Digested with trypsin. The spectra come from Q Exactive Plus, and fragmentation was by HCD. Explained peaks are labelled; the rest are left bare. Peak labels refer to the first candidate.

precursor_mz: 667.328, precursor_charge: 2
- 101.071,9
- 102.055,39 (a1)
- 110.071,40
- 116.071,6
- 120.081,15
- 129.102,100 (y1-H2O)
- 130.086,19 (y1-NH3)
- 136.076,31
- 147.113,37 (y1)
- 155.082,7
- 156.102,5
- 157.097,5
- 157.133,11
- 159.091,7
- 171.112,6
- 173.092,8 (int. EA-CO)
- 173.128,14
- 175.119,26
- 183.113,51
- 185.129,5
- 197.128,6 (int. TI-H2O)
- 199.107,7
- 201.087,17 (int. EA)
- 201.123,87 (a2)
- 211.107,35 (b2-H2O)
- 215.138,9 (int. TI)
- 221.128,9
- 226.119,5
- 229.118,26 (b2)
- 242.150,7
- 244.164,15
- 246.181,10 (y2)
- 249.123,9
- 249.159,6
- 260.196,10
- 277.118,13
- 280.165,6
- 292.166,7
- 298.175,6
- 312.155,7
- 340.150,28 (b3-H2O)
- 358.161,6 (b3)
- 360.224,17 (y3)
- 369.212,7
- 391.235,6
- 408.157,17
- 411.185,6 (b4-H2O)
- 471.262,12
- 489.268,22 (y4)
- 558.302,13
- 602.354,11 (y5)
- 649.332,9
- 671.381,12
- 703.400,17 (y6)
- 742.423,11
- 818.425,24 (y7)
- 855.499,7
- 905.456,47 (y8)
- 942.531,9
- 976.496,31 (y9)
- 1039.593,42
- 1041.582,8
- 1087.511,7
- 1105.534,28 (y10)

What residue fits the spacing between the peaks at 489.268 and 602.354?
The step is 113.086; leucine or isoleucine (L/I) has residue mass 113.084 and matches it.

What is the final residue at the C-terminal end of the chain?
That is lysine (K).

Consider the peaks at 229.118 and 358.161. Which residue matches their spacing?
For a gap of 129.043, the match is glutamate (E), with residue mass 129.043.

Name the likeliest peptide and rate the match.
EVEASDTIENVK (confidence 99%)

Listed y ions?
y1, y2, y3, y4, y5, y6, y7, y8, y9 and y10.

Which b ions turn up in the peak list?
b2 and b3.

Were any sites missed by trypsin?
It has none.

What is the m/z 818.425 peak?
The peak at m/z 818.425 is assigned to y7, which represents the last 7 residues (DTIENVK), charge 1+.